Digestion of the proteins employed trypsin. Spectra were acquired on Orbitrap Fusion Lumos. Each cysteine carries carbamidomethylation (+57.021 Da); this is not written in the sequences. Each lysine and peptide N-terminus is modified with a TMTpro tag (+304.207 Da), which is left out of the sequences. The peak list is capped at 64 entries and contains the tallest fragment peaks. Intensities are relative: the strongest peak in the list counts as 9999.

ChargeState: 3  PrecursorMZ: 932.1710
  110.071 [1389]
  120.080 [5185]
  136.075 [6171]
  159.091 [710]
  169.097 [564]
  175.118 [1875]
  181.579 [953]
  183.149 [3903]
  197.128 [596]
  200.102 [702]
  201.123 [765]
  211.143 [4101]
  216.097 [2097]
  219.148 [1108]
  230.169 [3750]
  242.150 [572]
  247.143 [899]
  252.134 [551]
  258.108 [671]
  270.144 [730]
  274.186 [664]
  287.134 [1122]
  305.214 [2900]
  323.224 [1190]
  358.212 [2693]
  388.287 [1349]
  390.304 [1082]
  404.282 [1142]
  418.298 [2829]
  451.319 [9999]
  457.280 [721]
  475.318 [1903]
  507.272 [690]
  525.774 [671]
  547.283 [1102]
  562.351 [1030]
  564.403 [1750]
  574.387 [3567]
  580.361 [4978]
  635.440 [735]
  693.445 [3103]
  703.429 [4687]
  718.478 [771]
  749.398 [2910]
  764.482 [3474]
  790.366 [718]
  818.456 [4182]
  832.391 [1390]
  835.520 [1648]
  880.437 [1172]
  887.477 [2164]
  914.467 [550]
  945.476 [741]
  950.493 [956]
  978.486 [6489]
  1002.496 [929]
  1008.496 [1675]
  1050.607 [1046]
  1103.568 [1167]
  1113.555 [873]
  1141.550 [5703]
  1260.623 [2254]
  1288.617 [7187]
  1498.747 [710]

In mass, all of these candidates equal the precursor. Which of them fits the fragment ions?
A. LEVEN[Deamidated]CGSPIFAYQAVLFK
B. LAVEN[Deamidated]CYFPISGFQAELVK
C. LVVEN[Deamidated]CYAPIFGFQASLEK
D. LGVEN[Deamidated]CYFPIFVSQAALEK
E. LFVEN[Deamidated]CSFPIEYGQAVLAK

The answer is D, LGVEN[Deamidated]CYFPIFVSQAALEK. Match counts for b and y ions: 2 for A, 2 for B, 4 for C, 15 for D and 3 for E.

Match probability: 99%
Marked peaks: Imm-F (120.080), Imm-Y (136.075), internal PI-CO (183.149), internal QA (200.102), internal PI (211.143), internal SQ (216.097), internal FV-CO (219.148), internal FV (247.143), internal SQA (287.134), intact tag (305.214), internal FPI (358.212), a1+ (390.304), b1+ (418.298), y1+ (451.319), internal PIFV (457.280), b2+ (475.318), y2-H2O+ (562.351), b3+ (574.387), y2+ (580.361), y3+ (693.445), b4+ (703.429), y4+ (764.482), b5+ (818.456), y5+ (835.520), a6+ (950.493), b6+ (978.486), y7+ (1050.607), a7+ (1113.555), b7+ (1141.550), a8+ (1260.623), b8+ (1288.617), b10+ (1498.747)